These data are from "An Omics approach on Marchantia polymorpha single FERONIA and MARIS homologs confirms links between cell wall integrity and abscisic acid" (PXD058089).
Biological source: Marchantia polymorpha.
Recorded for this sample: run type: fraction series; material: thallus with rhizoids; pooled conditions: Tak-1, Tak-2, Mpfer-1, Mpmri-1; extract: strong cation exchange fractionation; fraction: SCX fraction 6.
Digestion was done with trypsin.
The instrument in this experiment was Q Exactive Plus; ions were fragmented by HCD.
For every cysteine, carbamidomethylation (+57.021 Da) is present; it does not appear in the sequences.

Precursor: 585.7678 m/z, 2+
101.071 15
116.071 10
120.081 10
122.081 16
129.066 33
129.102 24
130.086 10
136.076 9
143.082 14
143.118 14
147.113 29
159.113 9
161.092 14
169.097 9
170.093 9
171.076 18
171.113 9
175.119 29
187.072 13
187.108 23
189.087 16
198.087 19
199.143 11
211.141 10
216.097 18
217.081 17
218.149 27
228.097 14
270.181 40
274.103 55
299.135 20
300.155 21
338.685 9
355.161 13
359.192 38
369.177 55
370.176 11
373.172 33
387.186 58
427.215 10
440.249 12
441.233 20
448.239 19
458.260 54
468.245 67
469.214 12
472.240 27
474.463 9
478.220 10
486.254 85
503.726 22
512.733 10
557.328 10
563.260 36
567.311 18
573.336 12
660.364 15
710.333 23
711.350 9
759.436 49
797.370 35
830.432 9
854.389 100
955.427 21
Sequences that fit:
1. AGSTGSFDTEAK: very high, 99%
Modifications: none | Measured neutral mass: 1169.521 Da | Stretches of unproven order: A1-G2, T9-E10
Annotation: 854.389 = y8; 563.260 = y5; 797.370 = y7; 129.066 = b2; 147.113 = y1; 218.149 = y2; 129.102 = y1-H2O; 710.333 = y6; 955.427 = y9; 299.135 = b4-H2O; 198.087 = b3-H2O; 448.239 = y4; 216.097 = b3; 101.071 = a2; 469.214 = y9-H2O 2+; 512.733 = y10-H2O 2+; 120.081 = imm F; 478.220 = y9 2+; 130.086 = y1-NH3